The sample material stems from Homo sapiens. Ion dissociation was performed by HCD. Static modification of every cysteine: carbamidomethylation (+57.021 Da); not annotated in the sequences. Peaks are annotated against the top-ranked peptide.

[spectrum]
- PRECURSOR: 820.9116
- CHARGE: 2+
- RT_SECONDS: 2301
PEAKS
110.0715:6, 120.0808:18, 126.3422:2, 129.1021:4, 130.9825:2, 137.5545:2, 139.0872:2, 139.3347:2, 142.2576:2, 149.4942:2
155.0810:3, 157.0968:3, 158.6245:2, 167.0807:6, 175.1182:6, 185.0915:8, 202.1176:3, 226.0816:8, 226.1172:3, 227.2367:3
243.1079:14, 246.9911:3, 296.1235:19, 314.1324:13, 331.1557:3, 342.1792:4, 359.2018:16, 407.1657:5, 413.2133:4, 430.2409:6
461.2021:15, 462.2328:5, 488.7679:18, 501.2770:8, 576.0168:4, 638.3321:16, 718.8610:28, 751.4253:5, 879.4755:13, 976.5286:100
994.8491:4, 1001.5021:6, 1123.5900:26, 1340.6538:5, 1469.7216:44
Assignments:
| m/z | ion |
|---|---|
| 175.1182 | y1 |
| 359.2018 | y3 |
| 430.2409 | y4 |
| 501.2770 | y5 |
| 638.3321 | y6 |
| 751.4253 | y7 |
| 879.4755 | y9 |
| 976.5286 | y10 |
| 488.7679 | y10²⁺ |
| 1123.5900 | y11 |
| 718.8610 | y14²⁺ |
| 342.1792 | y3-NH3 |
| 413.2133 | y4-NH3 |
| 155.0810 | int. PG |
| 157.0968 | int. PS-CO |
| 167.0807 | int. PS-H2O |
| 185.0915 | int. PS |
| 226.1172 | int. PGA |
| 296.1235 | int. PSE-H2O |
| 314.1324 | int. PSE |
| 461.2021 | int. FPSE |
| 110.0715 | H immonium |
| 120.0808 | F immonium |
ID: GFPSEFPGALHAAPSR, secure, 99%
Modifications: none
Elemental formula: C75H109N21O21
Calculated mass: 1639.8107 Da
Mass error: -1.2 ppm
Intensity explained: 73%
Cleavages seen: 10 of 15
Precursor neutral mass: 1639.809 Da
Residues whose order the peaks leave open: G1-F2, P3-E5, G8-A9, P14-S15